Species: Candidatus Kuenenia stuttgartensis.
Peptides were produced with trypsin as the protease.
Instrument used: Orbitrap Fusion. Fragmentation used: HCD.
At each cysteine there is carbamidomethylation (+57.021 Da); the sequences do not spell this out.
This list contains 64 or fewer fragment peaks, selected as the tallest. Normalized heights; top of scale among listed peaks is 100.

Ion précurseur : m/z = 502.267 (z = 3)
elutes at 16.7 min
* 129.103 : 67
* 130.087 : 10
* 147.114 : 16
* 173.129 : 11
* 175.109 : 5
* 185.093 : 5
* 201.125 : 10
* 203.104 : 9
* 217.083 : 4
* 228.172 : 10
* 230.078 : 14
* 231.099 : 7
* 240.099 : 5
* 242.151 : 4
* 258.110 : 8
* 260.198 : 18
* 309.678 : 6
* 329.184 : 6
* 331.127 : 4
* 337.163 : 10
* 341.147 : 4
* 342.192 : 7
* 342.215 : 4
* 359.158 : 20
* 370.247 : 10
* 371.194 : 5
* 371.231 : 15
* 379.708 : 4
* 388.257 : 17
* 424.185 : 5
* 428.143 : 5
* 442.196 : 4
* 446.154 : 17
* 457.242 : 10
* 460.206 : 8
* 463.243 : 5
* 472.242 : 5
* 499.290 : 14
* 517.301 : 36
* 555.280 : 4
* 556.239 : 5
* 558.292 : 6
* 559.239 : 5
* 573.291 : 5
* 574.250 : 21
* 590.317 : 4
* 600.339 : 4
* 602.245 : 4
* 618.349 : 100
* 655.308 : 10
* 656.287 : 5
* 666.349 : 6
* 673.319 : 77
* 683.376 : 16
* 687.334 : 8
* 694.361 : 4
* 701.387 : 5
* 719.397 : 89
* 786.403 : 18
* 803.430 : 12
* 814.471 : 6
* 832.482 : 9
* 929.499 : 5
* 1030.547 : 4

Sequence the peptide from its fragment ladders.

Precursor m/z = 502.267, charge = 3+, neutral mass = 1503.779 Da.

y-ion ladder, read starting at the C-terminus, from H2O plus a proton (19.018):
y1 147.114: +128.096 = K
y2 260.198: +113.084 = L/I
y3 388.257: +128.059 = Q
y4 517.301: +129.044 = E
y5 618.349: +101.048 = T
y6 719.397: +101.048 = T
y7 832.482: +113.085 = L/I
Mass difference, last y ion to MH+: 672.30 = residues left unassigned

The b ladder begins at 1.007 (a proton) and is read from the N-terminus:
b2 228.172: +227.165 = a gap that could be K + V
b3 342.215: +114.043 = N
b4 457.242: +115.027 = D
b5 558.292: +101.050 = T
b6 673.319: +115.027 = D
b7 786.403: +113.084 = L/I

These singly charged ions give only part of the sequence: [227.165]NDTDLTTEQLK. Each L may be isoleucine.

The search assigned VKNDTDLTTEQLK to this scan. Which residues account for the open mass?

227.165 Da is VK, whose residues add up to 227.163.
Peptide mass: 1503.778 Da (calculated).

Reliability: confident, 99%
Peak labels:
y1-H2O	129.103
y1-NH3	130.087
y1	147.114
internal TT-CO	175.109
internal TT-H2O	185.093
internal TT	203.104
internal DT	217.083
b2	228.172
internal ND	230.078
internal TE	231.099
internal EQ-H2O	240.099
internal QL	242.151
internal EQ	258.110
y2	260.198
y5²⁺	309.678
internal NDT	331.127
b6²⁺	337.163
internal TEQ-H2O	341.147
b3	342.215
internal TEQ	359.158
y3-H2O	370.247
internal EQL	371.194
y3-NH3	371.231
y3	388.257
internal NDTD	446.154
b4	457.242
internal TTEQ	460.206
internal TEQL	472.242
y4-H2O	499.290
y4	517.301
b5	558.292
y10-H2O²⁺	573.291
y5-H2O	600.339
y5	618.349
b6-H2O	655.308
b6-NH3	656.287
b6	673.319
y12-H2O²⁺	694.361
y6-H2O	701.387
y6	719.397
b7	786.403
y7-H2O	814.471
y7	832.482
y8-H2O	929.499
y9-H2O	1030.547